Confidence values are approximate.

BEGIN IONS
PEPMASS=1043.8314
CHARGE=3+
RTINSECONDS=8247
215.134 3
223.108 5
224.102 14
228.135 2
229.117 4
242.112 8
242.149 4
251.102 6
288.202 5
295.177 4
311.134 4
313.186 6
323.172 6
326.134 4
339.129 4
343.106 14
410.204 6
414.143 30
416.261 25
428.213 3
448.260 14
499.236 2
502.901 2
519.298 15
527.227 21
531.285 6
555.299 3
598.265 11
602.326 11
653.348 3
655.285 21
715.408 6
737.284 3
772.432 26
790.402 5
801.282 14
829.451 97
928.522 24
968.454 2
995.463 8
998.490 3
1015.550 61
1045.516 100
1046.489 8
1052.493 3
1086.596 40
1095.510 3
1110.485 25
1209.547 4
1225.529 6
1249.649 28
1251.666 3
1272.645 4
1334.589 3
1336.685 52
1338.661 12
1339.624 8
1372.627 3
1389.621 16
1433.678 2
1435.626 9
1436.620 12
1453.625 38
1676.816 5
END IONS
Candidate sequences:
1. EVDPLVHNM[+15.9949]SAEDPGSVSYASVGGLADQIR: confident, 99%
Calculated monoisotopic mass: 3128.4721 Da
Precursor mass error: +0.1 ppm
Share of listed intensity explained: 58%
Bonds covered: 17 of 29
What each peak is:
* 223.108 = internal SY-CO
* 224.102 = internal PGS-H2O
* 228.135 = internal GGL
* 229.117 = b2
* 242.112 = internal PGS
* 242.149 = internal QI
* 251.102 = internal SY
* 288.202 = y2
* 326.134 = b3-H2O
* 416.261 = y3
* 428.213 = internal LADQ
* 531.285 = y4
* 602.326 = y5
* 653.348 = b6
* 715.408 = y6
* 772.432 = y7
* 790.402 = b7
* 829.451 = y8
* 928.522 = y9
* 1015.550 = y10
* 1086.596 = y11
* 1209.547 = b11
* 1249.649 = y12
* 1336.685 = y13
* 1389.621 = b13-CH4SO
* 1435.626 = b13-H2O
* 1436.620 = b13-H2O M+1
* 1453.625 = b13

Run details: The biological source of the sample is Schistosoma mansoni. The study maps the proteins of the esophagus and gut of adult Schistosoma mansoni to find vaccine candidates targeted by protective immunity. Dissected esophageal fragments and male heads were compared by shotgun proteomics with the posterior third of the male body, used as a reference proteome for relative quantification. The sample: material: male posterior third (back end); time: adult, 45 days after mouse infection; sex: male. The digestion used trypsin.